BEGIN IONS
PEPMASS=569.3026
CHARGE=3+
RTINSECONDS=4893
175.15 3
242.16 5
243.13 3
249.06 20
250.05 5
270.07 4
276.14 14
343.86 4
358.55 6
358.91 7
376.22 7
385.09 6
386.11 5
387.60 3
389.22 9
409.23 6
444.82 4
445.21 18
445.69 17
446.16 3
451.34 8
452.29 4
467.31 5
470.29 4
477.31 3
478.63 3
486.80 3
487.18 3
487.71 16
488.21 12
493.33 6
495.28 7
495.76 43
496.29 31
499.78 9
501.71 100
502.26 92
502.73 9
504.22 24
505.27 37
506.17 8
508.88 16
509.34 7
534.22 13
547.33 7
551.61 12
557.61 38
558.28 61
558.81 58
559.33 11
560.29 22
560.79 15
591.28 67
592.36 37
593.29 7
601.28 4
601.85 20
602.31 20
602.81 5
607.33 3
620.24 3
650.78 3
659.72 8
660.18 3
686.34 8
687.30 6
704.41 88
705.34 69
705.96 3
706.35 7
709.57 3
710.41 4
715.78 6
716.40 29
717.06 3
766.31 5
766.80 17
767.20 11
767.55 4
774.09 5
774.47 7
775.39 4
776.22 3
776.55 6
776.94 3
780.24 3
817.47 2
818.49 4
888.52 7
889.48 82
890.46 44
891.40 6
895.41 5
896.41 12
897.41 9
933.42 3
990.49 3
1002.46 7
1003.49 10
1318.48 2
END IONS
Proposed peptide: [TMTpro]-AEPGDDILSDLTR (confidence 0.99)
PTMs: a TMTpro tag on the N-terminus
Molecular formula: C66[13C]7H121N17[15N]2O27
Calculated mass: 1704.8855 Da
Precursor error: +0.3 ppm
Share of listed intensity explained: 44%
Bonds covered: 11 of 12
Organism: Streptomyces formicae
Precursor neutral mass: 1704.886 Da
Residues the ladder does not order: G4-D5
Ion assignments:
ion	m/z
y1	175.15
y2	276.14
b1	376.22
y3	389.22
y7++	409.23
b6++	445.21
a2	477.31
b2-NH3	488.21
b7++	501.71
y4	504.22
b2	505.27
b2 M+1	506.17
b8++	558.28
y5	591.28
y11++	601.28
b3	602.31
b10++	659.72
y6-H2O	686.34
y6	704.41
b12++	766.80
b5	774.47
b5 M+1	775.39
y7	817.47
b6	889.48
b6 M+1	890.46
b7	1002.46

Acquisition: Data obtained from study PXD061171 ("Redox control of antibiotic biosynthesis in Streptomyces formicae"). The sample under study is from Streptomyces formicae. The sample: material: whole-cell biomass; medium: SFM agar; time: 5 days growth. The digest was prepared with trypsin. Instrument used: Orbitrap Eclipse. Fragmentation used: CID. Expect fragment mass errors of up to 0.5 m/z.